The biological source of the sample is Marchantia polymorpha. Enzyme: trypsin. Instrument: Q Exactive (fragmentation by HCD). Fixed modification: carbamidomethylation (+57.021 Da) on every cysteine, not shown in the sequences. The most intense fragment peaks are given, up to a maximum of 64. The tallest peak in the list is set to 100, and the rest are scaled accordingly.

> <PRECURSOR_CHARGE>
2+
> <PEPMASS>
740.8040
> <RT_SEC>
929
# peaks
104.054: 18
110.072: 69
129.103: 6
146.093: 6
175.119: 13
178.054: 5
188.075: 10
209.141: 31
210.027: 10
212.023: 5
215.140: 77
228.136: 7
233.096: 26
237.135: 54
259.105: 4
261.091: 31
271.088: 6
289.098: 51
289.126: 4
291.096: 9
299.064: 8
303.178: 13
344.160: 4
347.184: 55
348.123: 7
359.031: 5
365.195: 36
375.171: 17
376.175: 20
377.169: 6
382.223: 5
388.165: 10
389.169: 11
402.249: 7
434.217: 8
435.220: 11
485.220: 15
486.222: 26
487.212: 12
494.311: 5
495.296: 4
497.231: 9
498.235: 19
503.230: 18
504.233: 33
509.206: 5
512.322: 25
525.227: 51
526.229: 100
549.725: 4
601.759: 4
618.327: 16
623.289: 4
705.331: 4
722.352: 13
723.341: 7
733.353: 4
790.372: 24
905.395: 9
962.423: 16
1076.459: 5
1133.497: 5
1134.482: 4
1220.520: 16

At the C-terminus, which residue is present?
Arginine, i.e. R.

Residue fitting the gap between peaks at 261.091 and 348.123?
The residue matching the gap of 87.032 is serine (S), residue mass 87.032.

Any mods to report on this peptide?
Yes, modified as follows: deamidation on N7.

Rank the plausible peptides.
#1 MESGNGN(deam)GDSEVQR | 0.99

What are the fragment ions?
104.05 imm(M) | 175.12 y1 | 233.10 a2 | 261.09 b2 | 303.18 y2 | 348.12 b3 | 402.25 y3 | 601.76 y12-H2O²⁺ | 618.33 y5 | 733.35 y6 | 790.37 y7 | 905.40 y8 | 962.42 y9 | 1076.46 y10 | 1133.50 y11 | 1220.52 y12

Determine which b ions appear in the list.
b2 and b3.

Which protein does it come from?
AAA+ ATPase domain-containing protein (AXG93_1923s1250, A0A176VCD4), residues 391 to 404; number of other genes with the same peptide: 1.